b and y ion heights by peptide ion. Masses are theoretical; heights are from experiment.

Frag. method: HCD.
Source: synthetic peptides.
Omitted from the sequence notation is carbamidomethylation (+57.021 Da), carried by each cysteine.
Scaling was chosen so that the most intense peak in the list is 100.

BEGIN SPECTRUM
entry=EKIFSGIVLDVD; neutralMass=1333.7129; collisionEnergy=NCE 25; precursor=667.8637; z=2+
Mass  relative abundance %  annotation
134.0448  6  y1
233.1132  37  y2
258.1448  5  b2
348.1401  12  y3
371.2289  7  b3
437.7553  6  b8(2+)
461.2242  16  y4
494.2973  4  b9(2+)
518.2973  9  b4
551.8108  31  b10(2+)
560.2926  13  y5
601.3450  7  b11(2+)
605.3293  4  b5
662.3508  2  b6
775.4349  27  b7
817.4302  4  y8
874.5033  39  b8
987.5873  24  b9
1102.6143  100  b10
1201.6827  3  b11
END SPECTRUM

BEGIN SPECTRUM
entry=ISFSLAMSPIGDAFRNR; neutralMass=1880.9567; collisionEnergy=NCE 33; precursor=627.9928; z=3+
Mass  relative abundance %  annotation
175.1190  7  y1
201.1234  19  b2
289.1619  2  y2
332.1879  13  y5(2+)
348.1918  4  b3
418.2121  4  y7(2+)
435.2238  5  b4
523.2805  24  y9(2+)
566.7965  32  y10(2+)
632.3168  51  y11(2+)
663.3685  17  y5
667.8353  100  y12(2+)
724.3774  46  y13(2+)
767.8934  68  y14(2+)
778.3954  1  y6
835.4169  2  y7
841.4276  48  y15(2+)
884.9436  48  y16(2+)
1045.5537  5  y9
1132.5858  3  y10
END SPECTRUM

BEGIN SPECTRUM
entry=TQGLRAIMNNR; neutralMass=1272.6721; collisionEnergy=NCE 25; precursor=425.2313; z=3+
Mass  relative abundance %  annotation
175.1190  3  y1
230.1135  7  b2
403.2048  3  y3
437.7374  1  y7(2+)
494.2794  3  y8(2+)
522.7902  100  y9(2+)
534.2453  6  y4
586.8195  20  y10(2+)
END SPECTRUM

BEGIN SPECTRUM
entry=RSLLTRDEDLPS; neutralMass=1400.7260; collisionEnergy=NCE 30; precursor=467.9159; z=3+
Mass  relative abundance %  annotation
203.1026  20  y2
421.7458  2  b7(2+)
486.2671  1  b8(2+)
543.7805  100  b9(2+)
600.3226  32  b10(2+)
END SPECTRUM

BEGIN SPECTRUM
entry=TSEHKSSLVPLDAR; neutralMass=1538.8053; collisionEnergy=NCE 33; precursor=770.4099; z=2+
Mass  relative abundance %  annotation
175.1190  9  y1
189.0870  1  b2
246.1561  100  y2
318.1296  1  b3
361.1830  3  y3
455.1885  29  b4
543.3193  4  y10(2+)
571.3198  50  y5
583.2834  33  b5
611.8488  27  y11(2+)
670.3882  12  y6
676.3701  4  y12(2+)
719.8860  4  y13(2+)
757.3475  4  b7
783.4723  10  y7
870.5043  24  y8
957.5364  91  y9
969.5000  24  b9
1085.6313  37  y10
1222.6902  4  y11
1294.6637  10  b12
END SPECTRUM

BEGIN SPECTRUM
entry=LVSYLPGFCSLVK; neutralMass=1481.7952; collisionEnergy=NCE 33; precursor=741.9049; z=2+
Mass  relative abundance %  annotation
147.1128  5  y1
213.1598  25  b2
246.1812  4  y2
300.1918  12  b3
359.2653  1  y3
446.2973  3  y4
454.2390  15  y8(2+)
463.2551  7  b4
510.7810  2  y9(2+)
576.3392  2  b5
606.3279  5  y5
753.3964  3  y6
810.4178  6  y7
907.4706  100  y8
1020.5547  12  y9
1183.6180  4  y10
1270.6500  16  y11
END SPECTRUM

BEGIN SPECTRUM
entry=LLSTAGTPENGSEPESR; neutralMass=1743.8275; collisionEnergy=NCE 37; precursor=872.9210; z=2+
Mass  relative abundance %  annotation
175.1190  10  y1
227.1754  17  b2
262.1510  20  y2
314.2074  5  b3
488.2463  44  y4
551.2440  5  y10(2+)
617.2889  4  y5
704.3210  4  y6
761.3424  12  y7
875.3854  21  y8
1004.4279  7  y9
1101.4807  100  y10
1202.5284  8  y11
1259.5498  38  y12
1330.5869  13  y13
1431.6346  5  y14
1518.6666  12  y15
END SPECTRUM

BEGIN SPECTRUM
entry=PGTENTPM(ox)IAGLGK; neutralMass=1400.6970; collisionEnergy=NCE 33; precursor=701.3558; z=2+
Mass  relative abundance %  annotation
147.1128  23  y1
155.0815  46  b2
204.1343  89  y2
256.1292  44  b3
317.2183  19  y3
374.2398  63  y4
385.1718  47  b4
401.7282  7  y8(2+)
445.2769  58  y5
452.2520  2  y9(2+)
499.2147  19  b5
558.3610  16  y6
600.2624  28  b6
624.3187  2  y12(2+)
652.8294  1  y13(2+)
697.3151  2  b7
705.3964  4  y7
802.4492  100  y8
844.3505  15  b8
903.4968  24  y9
957.4346  8  b9
1017.5397  31  y10
1028.4717  5  b10
1085.4932  8  b11
1146.5823  16  y11
1198.5773  5  b12
1247.6300  8  y12
1255.5988  2  b13
1304.6515  15  y13
END SPECTRUM

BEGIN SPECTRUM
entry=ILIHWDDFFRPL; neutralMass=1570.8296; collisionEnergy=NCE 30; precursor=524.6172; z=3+
Mass  relative abundance %  annotation
227.1754  19  b2
229.1547  15  y2
385.2558  14  y3
532.3242  37  y4
616.7960  100  y9(2+)
673.3380  40  y10(2+)
679.3926  11  y5
729.8801  36  y11(2+)
794.4196  14  y6
893.4516  14  b7
909.4465  18  y7
1095.5258  63  y8
END SPECTRUM

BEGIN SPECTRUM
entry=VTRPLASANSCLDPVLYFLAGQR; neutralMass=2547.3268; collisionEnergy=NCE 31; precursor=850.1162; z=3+
Mass  relative abundance %  annotation
175.1190  9  y1
201.1234  4  b2
303.1775  3  y2
357.2245  17  b3
360.1990  26  y3
363.2189  2  b7(2+)
398.7374  2  b8(2+)
431.2361  31  y4
455.7589  11  b9(2+)
499.2749  15  b10(2+)
544.3202  29  y5
567.3613  7  b5
579.2902  4  b11(2+)
582.3322  16  y10(2+)
635.8323  4  b12(2+)
638.3984  19  b6
691.3886  50  y6
693.3457  10  b13(2+)
725.4304  12  b7
741.8721  6  b14(2+)
791.4063  4  b15(2+)
796.4676  18  b8
847.9484  6  b16(2+)
854.4519  87  y7
910.5105  24  b9
929.4800  2  b17(2+)
967.5359  68  y8
997.5425  18  b10
1066.6044  22  y9
1157.5731  13  b11
1163.6571  100  y10
1174.6127  1  y21(2+)
1270.6572  12  b12
1278.6841  33  y11
1385.6842  55  b13
1391.7682  9  y12
1551.7988  1  y13
1581.8053  4  b15
END SPECTRUM

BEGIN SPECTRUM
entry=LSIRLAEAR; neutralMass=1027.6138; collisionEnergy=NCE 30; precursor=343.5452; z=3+
Mass  relative abundance %  annotation
175.1190  7  y1
201.1234  4  b2
246.1561  28  y2
358.2141  3  y6(2+)
375.1987  3  y3
414.7561  21  y7(2+)
446.2358  4  y4
458.2722  100  y8(2+)
559.3198  9  y5
END SPECTRUM

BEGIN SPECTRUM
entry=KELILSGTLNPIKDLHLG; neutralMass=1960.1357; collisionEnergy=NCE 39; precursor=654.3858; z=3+
Mass  relative abundance %  annotation
189.1234  33  y2
258.1448  50  b2
299.2021  4  b5(2+)
326.1823  100  y3
371.2289  67  b3
421.7527  4  b8(2+)
439.2664  42  y4
446.7662  42  y8(2+)
484.3130  60  b4
554.2933  33  y5
597.3970  46  b5
682.3882  83  y6
684.4291  19  b6
741.4505  58  b7
761.9456  17  b14(2+)
795.4723  23  y7
818.4876  27  b15(2+)
842.4982  56  b8
892.5251  79  y8
955.5823  25  b9
1006.5680  21  y9
1069.6252  31  b10
1364.7533  6  y13
END SPECTRUM

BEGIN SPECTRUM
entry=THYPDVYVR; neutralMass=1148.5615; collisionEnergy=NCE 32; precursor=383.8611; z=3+
Mass  relative abundance %  annotation
175.1190  47  y1
219.1290  4  y3(2+)
239.1139  79  b2
274.1874  60  y2
307.6321  1  b5(2+)
402.1772  100  b3
437.2507  95  y3
536.3191  15  y4
614.2569  20  b5
651.3461  4  y5
713.3253  2  b6
END SPECTRUM

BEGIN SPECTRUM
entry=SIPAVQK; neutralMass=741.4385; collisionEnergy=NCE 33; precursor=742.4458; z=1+
Mass  relative abundance %  annotation
147.1128  5  y1
201.1234  3  b2
275.1714  19  y2
298.1761  3  b3
369.2133  7  b4
374.2398  13  y3
445.2769  4  y4
468.2816  4  b5
542.3297  100  y5
END SPECTRUM